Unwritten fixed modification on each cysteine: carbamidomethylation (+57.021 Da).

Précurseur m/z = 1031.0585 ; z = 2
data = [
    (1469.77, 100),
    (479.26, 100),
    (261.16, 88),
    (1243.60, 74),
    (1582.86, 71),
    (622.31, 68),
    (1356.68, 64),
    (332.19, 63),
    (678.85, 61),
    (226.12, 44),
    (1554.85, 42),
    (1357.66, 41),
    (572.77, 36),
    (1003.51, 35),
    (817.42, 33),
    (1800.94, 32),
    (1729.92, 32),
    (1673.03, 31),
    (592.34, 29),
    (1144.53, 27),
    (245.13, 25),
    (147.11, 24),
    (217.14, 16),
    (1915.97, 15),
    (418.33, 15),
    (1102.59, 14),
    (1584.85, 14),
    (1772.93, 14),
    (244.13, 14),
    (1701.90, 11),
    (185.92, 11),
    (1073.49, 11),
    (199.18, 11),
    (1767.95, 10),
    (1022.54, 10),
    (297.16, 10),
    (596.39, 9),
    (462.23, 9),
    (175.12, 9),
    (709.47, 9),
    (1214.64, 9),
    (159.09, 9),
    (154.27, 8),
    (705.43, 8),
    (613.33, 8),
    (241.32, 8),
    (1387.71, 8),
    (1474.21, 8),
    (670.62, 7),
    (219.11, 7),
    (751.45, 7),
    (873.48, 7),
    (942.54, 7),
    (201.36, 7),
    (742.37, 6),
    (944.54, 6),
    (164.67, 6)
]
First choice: MLAEDELRDAVLLIFANK
Assignment confidence: 0.99
Mods: none; Formula: C92H153N23O28S; Precursor error: +2.3 ppm; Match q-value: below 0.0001; Protein match: ADP-ribosylation factor 1 (Arf1, P61209); Protein positions: 110-127; Measured neutral mass: 2060.102 Da
Assigned peaks: 147.11 = y1+, 217.14 = a2+, 219.11 = internal FA, 244.13 = y2-NH3+, 245.13 = b2+, 261.16 = y2+, 332.19 = y3+, 462.23 = y4-NH3+, 479.26 = y4+, 572.77 = b10++, 592.34 = y5+, 622.31 = b11++, 678.85 = b12++, 705.43 = y6+, 751.45 = y13++, 873.48 = y15++, 1022.54 = precursor-NH3++, 1073.49 = b9+, 1144.53 = b10+, 1243.60 = b11+, 1356.68 = b12+, 1469.77 = b13+, 1554.85 = a14+, 1582.86 = b14+, 1729.92 = b15+, 1800.94 = b16+

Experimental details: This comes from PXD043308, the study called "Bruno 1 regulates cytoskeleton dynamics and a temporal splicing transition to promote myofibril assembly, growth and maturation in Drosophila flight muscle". Material from Drosophila melanogaster was analysed. The study examines how the CELF family RNA-binding protein Bruno 1 (Bru1) controls myofibril assembly, growth and maturation and a developmental splicing transition in Drosophila indirect flight muscle. Whole-proteome label-free mass spectrometry compared control (w1118) and bru1 mutant (bru1M2) flight muscle at 72 h after puparium formation and in 1-day adults, with 4 biological replicates per genotype, alongside mRNA-Seq. Sample conditions: material: flight muscle. Protease used: trypsin. How were the spectra acquired? On Q Exactive HF, using HCD.